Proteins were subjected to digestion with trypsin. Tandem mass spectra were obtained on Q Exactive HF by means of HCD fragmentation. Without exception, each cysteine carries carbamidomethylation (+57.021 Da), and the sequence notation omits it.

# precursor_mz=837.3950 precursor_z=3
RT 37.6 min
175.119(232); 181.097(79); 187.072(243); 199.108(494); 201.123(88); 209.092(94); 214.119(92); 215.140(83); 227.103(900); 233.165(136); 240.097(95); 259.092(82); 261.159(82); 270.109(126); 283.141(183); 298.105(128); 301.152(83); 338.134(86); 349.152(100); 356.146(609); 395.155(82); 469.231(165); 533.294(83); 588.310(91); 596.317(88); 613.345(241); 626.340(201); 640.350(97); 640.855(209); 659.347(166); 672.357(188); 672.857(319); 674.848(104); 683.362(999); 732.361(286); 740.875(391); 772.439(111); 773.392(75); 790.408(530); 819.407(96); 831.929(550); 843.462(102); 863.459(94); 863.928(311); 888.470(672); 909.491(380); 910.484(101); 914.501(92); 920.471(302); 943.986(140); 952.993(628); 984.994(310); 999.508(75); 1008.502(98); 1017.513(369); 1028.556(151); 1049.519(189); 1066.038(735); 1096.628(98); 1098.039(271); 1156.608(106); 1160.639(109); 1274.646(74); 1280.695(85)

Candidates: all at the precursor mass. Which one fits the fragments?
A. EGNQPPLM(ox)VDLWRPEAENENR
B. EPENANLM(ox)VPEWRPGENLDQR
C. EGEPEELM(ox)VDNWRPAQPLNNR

Option C, EGEPEELM(ox)VDNWRPAQPLNNR. Count the b and y ions that match: 2 for A, 3 for B and 13 for C.

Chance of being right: 0.99
Ion assignments: 683.362 is y11++, 1066.038 is y18-CH4SO++, 888.470 is y15-CH4SO++, 952.993 is y16-CH4SO++, 356.146 is internal EPE, 831.929 is y14-CH4SO++, 790.408 is y13++, 740.875 is y12++, 909.491 is y8+, 1017.513 is y17-CH4SO++, 863.928 is y14++, 984.994 is y16++, 920.471 is y15++, 732.361 is y12-NH3++, 1098.039 is y18++, 187.072 is b2+, 613.345 is y5+, 175.119 is y1+, 626.340 is y10++, 1049.519 is y17++, 469.231 is internal PEEL, 298.105 is b3-H2O+, 674.848 is y11-NH3++, 596.317 is y5-NH3+, 338.134 is internal EPE-H2O, 395.155 is b4-H2O+
Looks chimeric with: FLEQQNAALAAEVNR, 2+, precursor 837.44. Ions: 261.159 is b2+, 588.310 is y5+, 659.347 is y6+, 914.501 is y9+, 1028.556 is y10+, 1156.608 is y11+